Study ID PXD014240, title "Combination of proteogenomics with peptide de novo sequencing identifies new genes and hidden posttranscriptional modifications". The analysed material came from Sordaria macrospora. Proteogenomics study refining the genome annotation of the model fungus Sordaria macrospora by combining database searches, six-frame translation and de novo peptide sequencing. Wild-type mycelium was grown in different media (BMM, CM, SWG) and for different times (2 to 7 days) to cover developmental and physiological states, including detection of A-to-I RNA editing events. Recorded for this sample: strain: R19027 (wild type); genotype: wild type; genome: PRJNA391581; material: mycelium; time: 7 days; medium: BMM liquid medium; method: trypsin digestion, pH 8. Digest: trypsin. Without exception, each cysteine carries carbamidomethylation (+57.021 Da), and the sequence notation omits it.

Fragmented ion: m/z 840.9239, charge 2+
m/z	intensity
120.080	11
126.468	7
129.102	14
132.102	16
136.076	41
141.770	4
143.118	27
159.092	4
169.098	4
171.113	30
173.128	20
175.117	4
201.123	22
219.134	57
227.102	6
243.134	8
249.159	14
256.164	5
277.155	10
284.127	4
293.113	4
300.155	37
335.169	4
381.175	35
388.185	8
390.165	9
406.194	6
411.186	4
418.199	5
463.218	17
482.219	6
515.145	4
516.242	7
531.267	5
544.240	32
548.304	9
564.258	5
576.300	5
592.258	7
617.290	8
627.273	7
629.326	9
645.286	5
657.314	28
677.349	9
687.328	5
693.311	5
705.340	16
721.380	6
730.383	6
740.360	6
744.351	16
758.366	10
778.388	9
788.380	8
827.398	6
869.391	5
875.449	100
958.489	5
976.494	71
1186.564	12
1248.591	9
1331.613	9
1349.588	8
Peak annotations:
m/z 875.449: y8
m/z 976.494: y9
m/z 219.134: y2
m/z 136.076: immonium Y
m/z 300.155: b3
m/z 381.175: int PGPE
m/z 544.240: int PGPEY
m/z 171.113: b2
m/z 143.118: a2
m/z 201.123: y2-H2O
m/z 463.218: b4
m/z 132.102: y1
m/z 705.340: b6
m/z 249.159: int YL-CO
m/z 1186.564: b11
m/z 277.155: int YL
m/z 778.388: y7
m/z 677.349: a6
m/z 1331.613: b12-H2O
m/z 548.304: a5
m/z 390.165: int PEY
m/z 243.134: int IE
m/z 388.185: int IEY-H2O
m/z 788.380: b7-H2O
m/z 406.194: int IEY
m/z 227.102: int PE
m/z 721.380: y6
m/z 687.328: b6-H2O
m/z 576.300: b5
m/z 958.489: y9-H2O
m/z 293.113: int EY
Peptide candidates:
1. GIEYLETPGPEYLSL, probability 99%
Modified residues: none | Elemental formula: C78H117N15O26 | Monoisotopic mass: 1679.8294 Da | Backbone bonds with an ion: 11 of 14 | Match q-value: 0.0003 | Protein match: FAD dependent oxidoreductase domain-containing protein (SMACR_02862, A0A8S8ZS38) | Protein positions: 121-135 | Organism: Sordaria macrospora | Peptide ends: one end was not made by the enzyme | Residues the ladder does not order: G1-I2, P10-E11, Y12-L13